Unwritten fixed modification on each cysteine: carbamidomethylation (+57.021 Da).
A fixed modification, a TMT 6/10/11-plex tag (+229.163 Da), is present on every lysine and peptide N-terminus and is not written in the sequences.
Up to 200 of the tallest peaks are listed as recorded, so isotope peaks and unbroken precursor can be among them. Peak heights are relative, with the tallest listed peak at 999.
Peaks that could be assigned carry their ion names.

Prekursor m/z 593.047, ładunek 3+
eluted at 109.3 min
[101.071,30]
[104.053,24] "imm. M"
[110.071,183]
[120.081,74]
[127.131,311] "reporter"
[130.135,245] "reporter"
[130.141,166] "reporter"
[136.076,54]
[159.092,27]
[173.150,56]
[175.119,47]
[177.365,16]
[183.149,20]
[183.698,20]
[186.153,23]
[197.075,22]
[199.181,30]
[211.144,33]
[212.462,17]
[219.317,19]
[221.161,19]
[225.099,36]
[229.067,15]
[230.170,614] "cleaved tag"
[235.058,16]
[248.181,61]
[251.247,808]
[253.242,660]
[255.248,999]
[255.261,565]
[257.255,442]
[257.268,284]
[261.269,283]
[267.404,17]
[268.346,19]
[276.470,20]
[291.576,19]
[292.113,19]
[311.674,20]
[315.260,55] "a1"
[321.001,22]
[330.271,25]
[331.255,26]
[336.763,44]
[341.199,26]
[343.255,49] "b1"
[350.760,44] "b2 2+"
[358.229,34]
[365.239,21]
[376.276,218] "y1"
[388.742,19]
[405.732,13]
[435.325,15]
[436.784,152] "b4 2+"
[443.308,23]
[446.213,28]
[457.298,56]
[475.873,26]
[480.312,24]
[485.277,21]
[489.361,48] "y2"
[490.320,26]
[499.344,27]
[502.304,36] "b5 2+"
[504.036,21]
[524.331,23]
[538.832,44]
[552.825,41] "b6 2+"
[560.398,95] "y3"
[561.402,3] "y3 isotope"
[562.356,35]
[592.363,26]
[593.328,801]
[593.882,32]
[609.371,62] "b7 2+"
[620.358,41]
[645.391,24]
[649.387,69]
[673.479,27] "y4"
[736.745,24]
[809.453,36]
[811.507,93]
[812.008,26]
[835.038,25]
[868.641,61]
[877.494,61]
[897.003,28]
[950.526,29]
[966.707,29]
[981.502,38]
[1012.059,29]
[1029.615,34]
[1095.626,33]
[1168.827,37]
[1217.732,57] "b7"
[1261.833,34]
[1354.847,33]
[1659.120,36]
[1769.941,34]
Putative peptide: IKGDMTLAIK (90%)
Modifications: only the fixed ones; Theoretical neutral mass: 1776.1152 Da; Bonds covered: 8 of 9; Measured neutral mass: 1776.119 Da

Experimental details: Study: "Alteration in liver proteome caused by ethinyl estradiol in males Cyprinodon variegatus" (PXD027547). The origin of the sample is Cyprinodon variegatus. The sample: run type: fraction series; material: liver; sex: male; TMT mix: 5 ethinyl estradiol 100 ng/L pools and 5 solvent control (DMSO) pools; time: 7 days exposure. Cleaved with trypsin. The spectra were recorded on LTQ Orbitrap Elite.